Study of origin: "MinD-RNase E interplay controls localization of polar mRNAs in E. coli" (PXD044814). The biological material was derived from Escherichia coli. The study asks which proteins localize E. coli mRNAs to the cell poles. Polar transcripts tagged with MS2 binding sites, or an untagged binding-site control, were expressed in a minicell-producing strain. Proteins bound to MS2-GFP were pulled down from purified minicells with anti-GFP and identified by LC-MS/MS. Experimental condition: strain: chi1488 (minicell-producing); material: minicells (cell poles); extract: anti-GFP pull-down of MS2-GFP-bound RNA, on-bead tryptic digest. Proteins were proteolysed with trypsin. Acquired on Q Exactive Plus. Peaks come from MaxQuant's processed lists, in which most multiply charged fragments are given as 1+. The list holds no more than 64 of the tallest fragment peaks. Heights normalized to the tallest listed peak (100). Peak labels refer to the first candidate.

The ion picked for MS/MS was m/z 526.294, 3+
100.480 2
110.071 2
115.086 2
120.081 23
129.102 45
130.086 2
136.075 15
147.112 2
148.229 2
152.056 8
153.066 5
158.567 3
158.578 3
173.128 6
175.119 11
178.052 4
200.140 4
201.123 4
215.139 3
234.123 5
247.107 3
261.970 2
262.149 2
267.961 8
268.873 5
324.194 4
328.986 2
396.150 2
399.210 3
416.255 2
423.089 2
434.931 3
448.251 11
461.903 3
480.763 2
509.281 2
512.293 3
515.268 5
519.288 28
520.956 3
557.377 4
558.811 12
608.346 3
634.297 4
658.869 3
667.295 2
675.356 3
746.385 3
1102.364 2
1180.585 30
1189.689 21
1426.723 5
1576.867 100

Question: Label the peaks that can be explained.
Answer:
| m/z | ion |
|---|---|
| 175.119 | y1 |
| 262.149 | y2 |
| 448.251 | y4 |
| 519.288 | y5 |
| 324.194 | y6²⁺ |
| 416.255 | y8²⁺ |
| 1189.689 | y11 |
| 434.931 | y12³⁺ |
| 247.107 | a2 |
| 1576.867 | parent |
| 136.075 | imm. Y |

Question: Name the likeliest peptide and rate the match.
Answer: (-17.03)-QYLTKELAKASVSR - 0.99